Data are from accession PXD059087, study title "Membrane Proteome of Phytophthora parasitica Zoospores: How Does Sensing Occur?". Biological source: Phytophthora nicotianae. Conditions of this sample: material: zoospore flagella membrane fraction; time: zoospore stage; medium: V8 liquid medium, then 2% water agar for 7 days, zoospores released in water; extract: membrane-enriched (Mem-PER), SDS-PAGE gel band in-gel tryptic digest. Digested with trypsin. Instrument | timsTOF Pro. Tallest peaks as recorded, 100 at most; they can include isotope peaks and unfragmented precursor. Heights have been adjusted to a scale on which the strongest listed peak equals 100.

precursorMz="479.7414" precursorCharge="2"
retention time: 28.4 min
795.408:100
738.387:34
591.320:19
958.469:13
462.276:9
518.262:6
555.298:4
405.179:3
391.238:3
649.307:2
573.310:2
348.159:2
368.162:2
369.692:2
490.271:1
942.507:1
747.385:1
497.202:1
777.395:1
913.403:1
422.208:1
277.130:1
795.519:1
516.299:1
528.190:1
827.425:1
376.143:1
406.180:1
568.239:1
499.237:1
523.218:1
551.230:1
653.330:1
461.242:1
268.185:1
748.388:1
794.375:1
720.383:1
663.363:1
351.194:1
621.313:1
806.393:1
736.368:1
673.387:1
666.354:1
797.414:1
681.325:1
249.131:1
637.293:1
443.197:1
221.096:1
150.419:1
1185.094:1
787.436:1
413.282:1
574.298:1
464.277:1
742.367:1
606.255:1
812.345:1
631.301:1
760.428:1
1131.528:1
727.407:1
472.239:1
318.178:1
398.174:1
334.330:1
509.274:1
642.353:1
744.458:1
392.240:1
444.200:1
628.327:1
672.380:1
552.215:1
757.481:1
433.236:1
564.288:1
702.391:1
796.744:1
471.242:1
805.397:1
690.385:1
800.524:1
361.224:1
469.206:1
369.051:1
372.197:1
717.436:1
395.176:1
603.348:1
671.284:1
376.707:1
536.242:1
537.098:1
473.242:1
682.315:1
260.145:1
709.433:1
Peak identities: y3 +IMK at 391.238, y4 +A at 462.276, y5 +E at 591.320, y6 +F at 738.387, y6 2+ at 369.692, y7 +G at 795.408, b2 +YG at 221.096, b3 +F at 368.162, b4 +E at 497.202, b5 +A at 568.239, b6 +I at 681.325, y2-H2O at 260.145, y5-H2O at 573.310, y5-NH3 at 574.298, y6-H2O at 720.383, y7-H2O at 777.395, a4 at 469.206, a6 at 653.330, precursor at 958.469, int. FEA at 348.159, int. GFEA at 405.179, int. FEAI at 461.242, y3 isotope at 392.240, int. GFEA isotope at 406.180
Assignment: YGFEAIMK
Assignment confidence: 50%
Alternative assignments: YGFEALMK (50%)